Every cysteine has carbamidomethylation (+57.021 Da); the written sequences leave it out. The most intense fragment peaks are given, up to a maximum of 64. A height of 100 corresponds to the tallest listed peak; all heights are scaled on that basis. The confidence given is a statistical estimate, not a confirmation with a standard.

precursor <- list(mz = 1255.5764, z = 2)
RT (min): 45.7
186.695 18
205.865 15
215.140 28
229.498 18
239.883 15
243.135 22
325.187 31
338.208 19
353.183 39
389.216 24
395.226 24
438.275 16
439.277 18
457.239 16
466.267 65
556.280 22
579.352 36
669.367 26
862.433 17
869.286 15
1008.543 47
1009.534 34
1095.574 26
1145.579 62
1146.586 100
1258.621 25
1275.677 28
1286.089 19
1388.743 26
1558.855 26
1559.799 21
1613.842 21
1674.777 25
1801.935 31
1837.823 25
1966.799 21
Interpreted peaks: 556.280: y4+; 669.367: y5+ +L; 1008.543: y8+ +PLE; 1095.574: y9+ +S; 1674.777: y14+; 1837.823: y15+ +Y; 243.135: b2+ +EI; 338.208: b3-H2O+; 395.226: b4-H2O+; 215.140: a2+
Best hit: EILGMEYDDDAYSPLELDFFK, probability 90%
Modified residues: none
Precursor mass error: +5.4 ppm
Matched intensity: 26%
Cleavages seen: 7 of 20
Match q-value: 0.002
Neutral mass: 2509.138 Da
Residues the ladder does not order: E1-I2, L3-E6, D8-Y12, P14-E16, D18-K21

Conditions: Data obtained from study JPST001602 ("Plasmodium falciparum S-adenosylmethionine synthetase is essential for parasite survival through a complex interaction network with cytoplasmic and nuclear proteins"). Recorded for this sample: organism: Plasmodium falciparum; strain: NF54; extract: streptavidin pull-down of biotinylated proteins; method: nanoLC-MS/MS Orbitrap Exploris 480 DDA positive mode. The digesting enzyme was trypsin. The method of fragmentation was HCD.